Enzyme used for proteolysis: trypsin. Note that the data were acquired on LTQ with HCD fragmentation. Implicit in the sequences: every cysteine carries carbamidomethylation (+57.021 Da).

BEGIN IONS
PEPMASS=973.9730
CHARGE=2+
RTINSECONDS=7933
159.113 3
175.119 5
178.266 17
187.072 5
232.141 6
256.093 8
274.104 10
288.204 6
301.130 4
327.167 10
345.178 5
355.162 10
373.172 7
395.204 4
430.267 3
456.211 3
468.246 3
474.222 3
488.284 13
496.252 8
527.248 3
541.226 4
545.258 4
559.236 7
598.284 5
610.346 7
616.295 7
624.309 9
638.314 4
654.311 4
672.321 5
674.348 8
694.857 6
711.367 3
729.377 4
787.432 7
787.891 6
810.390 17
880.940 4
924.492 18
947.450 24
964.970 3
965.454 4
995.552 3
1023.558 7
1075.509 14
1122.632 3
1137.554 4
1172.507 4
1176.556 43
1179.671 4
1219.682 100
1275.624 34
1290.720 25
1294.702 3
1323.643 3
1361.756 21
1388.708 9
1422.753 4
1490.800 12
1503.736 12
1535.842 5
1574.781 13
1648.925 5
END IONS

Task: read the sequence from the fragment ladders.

From precursor m/z 973.9730 and charge 2+, the neutral mass comes to 1945.931 Da.

y-ion series, C-terminus onward, starting at 19.018 (water plus a proton):
y1 175.119: +156.101 = R
y2 232.141: +57.022 = G
y3 395.204: +163.063 = Y
y4 496.252: +101.048 = T
y5 624.309: +128.057 = Q
y6 810.390: +186.081 = W
y7 947.450: +137.060 = H
y8 1075.509: +128.059 = Q
y9 1176.556: +101.047 = T
y10 1275.624: +99.068 = V
y11 1388.708: +113.084 = L/I
y12 1503.736: +115.028 = D
y13 1574.781: +71.045 = A
The last y ion falls 372.16 short of MH+, which corresponds to a mass that would fit W + W

b series | from N-terminus | start H+ (1.007):
b ion 187.072: +186.065 = a gap that could be W, or A + D, or E + G
b ion 274.104: +87.032 = S
b ion 373.172: +99.068 = V
b ion 559.236: +186.064 = a gap that could be W, or A + D, or E + G
b ion 672.321: +113.085 = L/I
b ion 1137.554: +465.233 = a stretch that the mass alone does not identify
b ion 1323.643: +186.089 = W

Sequence with mass gaps: [186.065]SVADLVTQHWQTYGR. Leu and Ile weigh the same, so both are written L.

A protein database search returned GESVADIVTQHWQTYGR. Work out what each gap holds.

GE accounts for the 186.065 gap (calc. 186.064).
The whole peptide comes to 1945.928 Da, against 1945.931 measured.

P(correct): 99%
Interpreted peaks: y1+ 175.119, b2+ 187.072, y2+ 232.141, b3-H2O+ 256.093, b3+ 274.104, b4-H2O+ 355.162, b4+ 373.172, y3+ 395.204, y4+ 496.252, b6-H2O+ 541.226, b6+ 559.236, y5+ 624.309, y10++ 638.314, b7-H2O+ 654.311, b7+ 672.321, y11++ 694.857, y13++ 787.891, y6+ 810.390, y15++ 880.940, y7+ 947.450, parent-H2O++ 964.970, parent-NH3++ 965.454, y8+ 1075.509, b11+ 1137.554, y9+ 1176.556, y10+ 1275.624, b12+ 1323.643, y11+ 1388.708, y12+ 1503.736, y13+ 1574.781
Probable second peptide in the scan: IGSSLEAAPVVHIADAELR/2 at m/z 974.53, with y2+ 288.204, b4+ 345.178, y4+ 488.284, y6+ 674.348, b8+ 729.377, y7+ 787.432, y8+ 924.492, y9+ 1023.558, y10+ 1122.632, y11+ 1219.682, y12+ 1290.720, y13+ 1361.756, y14+ 1490.800